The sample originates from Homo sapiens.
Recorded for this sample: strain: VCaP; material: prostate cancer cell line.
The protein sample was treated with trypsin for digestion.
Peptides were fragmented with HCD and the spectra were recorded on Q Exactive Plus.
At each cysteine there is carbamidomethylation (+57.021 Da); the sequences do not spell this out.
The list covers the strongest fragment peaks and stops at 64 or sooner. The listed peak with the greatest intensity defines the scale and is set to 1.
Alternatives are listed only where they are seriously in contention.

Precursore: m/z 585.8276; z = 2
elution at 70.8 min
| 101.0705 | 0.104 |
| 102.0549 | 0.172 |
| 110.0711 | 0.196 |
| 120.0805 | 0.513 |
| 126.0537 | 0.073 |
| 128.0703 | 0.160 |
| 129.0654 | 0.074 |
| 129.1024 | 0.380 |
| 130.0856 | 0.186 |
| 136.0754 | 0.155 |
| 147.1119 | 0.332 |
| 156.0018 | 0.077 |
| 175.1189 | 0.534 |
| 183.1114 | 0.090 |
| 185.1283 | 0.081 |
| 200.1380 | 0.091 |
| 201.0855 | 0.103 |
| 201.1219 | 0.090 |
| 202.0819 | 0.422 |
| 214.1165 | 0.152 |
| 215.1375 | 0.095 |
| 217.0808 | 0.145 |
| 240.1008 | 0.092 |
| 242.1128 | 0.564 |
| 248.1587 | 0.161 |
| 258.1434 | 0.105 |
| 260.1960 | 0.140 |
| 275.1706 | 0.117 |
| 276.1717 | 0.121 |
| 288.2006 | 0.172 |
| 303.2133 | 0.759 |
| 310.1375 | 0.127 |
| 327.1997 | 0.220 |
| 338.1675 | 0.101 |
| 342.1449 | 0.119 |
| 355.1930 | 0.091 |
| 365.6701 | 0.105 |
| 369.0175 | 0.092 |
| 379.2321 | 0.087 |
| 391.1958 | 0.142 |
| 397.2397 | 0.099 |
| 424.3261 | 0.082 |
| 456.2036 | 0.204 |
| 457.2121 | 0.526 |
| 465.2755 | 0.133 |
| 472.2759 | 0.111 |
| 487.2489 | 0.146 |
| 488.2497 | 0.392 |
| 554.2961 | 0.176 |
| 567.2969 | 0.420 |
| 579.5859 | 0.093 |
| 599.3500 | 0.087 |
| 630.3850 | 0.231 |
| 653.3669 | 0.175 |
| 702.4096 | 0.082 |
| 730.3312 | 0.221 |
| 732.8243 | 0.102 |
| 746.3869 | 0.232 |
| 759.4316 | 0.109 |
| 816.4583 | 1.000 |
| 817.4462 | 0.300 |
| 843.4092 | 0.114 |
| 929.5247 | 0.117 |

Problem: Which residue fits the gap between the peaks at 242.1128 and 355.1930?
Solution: Between the peaks lies a gap of 113.0802, matching leucine or isoleucine (L/I), for which the residue mass is 113.0841.

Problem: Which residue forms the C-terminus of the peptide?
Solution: Arginine (R).

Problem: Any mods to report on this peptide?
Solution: Yes, it is modified: formylation on the N-terminus.

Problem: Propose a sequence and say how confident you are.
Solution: (+27.99)-VNIGEVLDKR 85%; else anything else 15%

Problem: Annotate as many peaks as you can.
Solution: {"imm E": 102.05, "b1": 128.07, "y1": 175.12, "a2": 214.12, "b2": 242.11, "y2": 303.21, "a3": 327.20, "b3-NH3": 338.17, "b3": 355.19, "y8++": 465.28, "y5": 630.39, "y6": 759.43, "y7": 816.46, "y8": 929.52}

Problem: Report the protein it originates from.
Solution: Serine/threonine-protein kinase PRP4 homolog (PRP4K, Q13523), residues 677 to 686.

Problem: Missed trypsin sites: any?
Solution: 1 missed: after K9.

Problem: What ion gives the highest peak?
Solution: The signal at m/z 816.4583 is annotated y7: the last 7 residues (GEVLDKR), charge 1+.

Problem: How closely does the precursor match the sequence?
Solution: Calculation gives m/z 585.8275, hence an error of +0.2 ppm.